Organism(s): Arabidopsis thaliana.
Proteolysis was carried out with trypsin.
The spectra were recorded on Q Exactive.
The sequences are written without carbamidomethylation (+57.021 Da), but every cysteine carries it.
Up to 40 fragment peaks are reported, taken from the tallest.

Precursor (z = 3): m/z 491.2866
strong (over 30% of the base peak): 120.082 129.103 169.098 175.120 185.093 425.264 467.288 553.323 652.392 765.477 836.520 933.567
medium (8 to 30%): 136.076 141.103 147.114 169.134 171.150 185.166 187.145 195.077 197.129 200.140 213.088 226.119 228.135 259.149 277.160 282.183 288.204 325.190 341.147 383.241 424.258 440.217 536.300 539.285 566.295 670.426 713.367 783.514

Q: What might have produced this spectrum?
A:
1. DPQVVPALVQHLR (secure)

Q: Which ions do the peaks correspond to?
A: 141.103 [internal-PA-CO], 169.098 [internal-PA], 169.134 [internal-VP-CO], 175.120 [y1], 185.093 [a2], 195.077 [b2-H2O], 197.129 [internal-VP], 200.140 [internal-QV-CO], 213.088 [b2], 226.119 [internal-PQ], 228.135 [internal-QV], 282.183 [internal-PAL], 288.204 [y2], 325.190 [internal-PQV], 341.147 [b3], 383.241 [y6^2], 424.258 [internal-PQVV], 425.264 [y3], 440.217 [b4], 467.288 [y8^2], 536.300 [y4-NH3], 539.285 [b5], 553.323 [y4], 652.392 [y5], 765.477 [y6], 836.520 [y7], 933.567 [y8]

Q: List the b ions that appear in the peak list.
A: b2, b3, b4 and b5.

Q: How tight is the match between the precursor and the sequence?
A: Theory gives m/z 491.2842; the error is then +4.9 ppm.

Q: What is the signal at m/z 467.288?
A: m/z 467.288 is identified as y8^2, representing the last 8 residues (PALVQHLR), charge 2+.